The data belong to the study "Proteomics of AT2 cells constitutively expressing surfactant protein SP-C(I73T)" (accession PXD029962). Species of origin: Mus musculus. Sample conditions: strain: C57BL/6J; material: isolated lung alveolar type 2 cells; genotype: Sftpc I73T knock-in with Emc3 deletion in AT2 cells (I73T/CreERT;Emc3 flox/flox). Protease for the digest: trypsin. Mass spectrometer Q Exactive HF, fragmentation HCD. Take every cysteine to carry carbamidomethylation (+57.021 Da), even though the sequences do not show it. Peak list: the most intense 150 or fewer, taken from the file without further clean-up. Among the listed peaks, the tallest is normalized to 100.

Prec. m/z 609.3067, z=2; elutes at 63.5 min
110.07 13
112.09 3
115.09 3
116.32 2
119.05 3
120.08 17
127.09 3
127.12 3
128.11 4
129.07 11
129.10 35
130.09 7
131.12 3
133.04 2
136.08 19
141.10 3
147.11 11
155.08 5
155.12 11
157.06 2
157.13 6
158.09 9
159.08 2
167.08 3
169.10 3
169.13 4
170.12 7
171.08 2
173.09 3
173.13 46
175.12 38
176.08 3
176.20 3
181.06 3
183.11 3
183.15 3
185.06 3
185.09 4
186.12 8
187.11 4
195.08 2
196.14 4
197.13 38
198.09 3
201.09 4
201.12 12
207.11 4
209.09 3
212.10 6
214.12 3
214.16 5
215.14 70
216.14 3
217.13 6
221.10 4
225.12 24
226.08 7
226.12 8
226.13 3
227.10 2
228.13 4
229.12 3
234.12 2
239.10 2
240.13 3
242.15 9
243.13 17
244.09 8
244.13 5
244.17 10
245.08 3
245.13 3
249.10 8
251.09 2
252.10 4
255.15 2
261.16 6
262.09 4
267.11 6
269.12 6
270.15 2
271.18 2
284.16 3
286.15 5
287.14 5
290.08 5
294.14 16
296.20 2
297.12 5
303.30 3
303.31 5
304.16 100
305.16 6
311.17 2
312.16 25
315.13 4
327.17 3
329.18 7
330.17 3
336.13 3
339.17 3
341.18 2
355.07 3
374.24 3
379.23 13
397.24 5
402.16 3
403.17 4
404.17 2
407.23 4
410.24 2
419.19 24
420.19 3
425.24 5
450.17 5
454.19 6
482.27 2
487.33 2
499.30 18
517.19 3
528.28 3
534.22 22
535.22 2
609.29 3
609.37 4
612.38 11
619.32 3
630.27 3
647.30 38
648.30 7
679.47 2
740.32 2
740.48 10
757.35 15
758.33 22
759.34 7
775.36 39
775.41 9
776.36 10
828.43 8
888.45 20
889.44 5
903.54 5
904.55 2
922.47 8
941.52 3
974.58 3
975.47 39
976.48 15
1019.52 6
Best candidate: ELSIQIDDER [0.99]
Molecular formula: C50H84N14O21; Calculated monoisotopic mass: 1216.5935 Da; Share of listed intensity explained: 53%; Cleavages seen: 8 of 9; Protein's organism: Mus musculus; Measured neutral mass: 1216.599 Da
Explained peaks: imm. R-NH3 = 112.09, y1-NH3 = 158.09, LS-CO internal = 173.13, y1 = 175.12, LS-H2O internal = 183.11, LS internal = 201.12, IQ-CO internal = 214.16, a2 = 215.14, a2 isotope = 216.14, b2-H2O = 225.12, b2-H2O isotope = 226.13, ID internal = 229.12, IQ internal = 242.15, b2 = 243.13, DE internal = 245.08, y2-H2O = 286.15, y2-NH3 = 287.14, y2 = 304.16, y2 isotope = 305.16, SIQ-H2O internal = 311.17, b3-H2O = 312.16, SIQ internal = 329.18, b3 = 330.17, y3-NH3 = 402.16, y3 = 419.19, y3 isotope = 420.19, b4-H2O = 425.24, y4-NH3 = 517.19, y4 = 534.22, y4 isotope = 535.22, y5-NH3 = 630.27, y5 = 647.30, y5 isotope = 648.30, y6-H2O = 757.35, y6-NH3 = 758.33, y6-NH3 isotope = 759.34, y6 = 775.36, y6 isotope = 776.36, y7 = 888.45, y7 isotope = 889.44, y8 = 975.47, y8 isotope = 976.48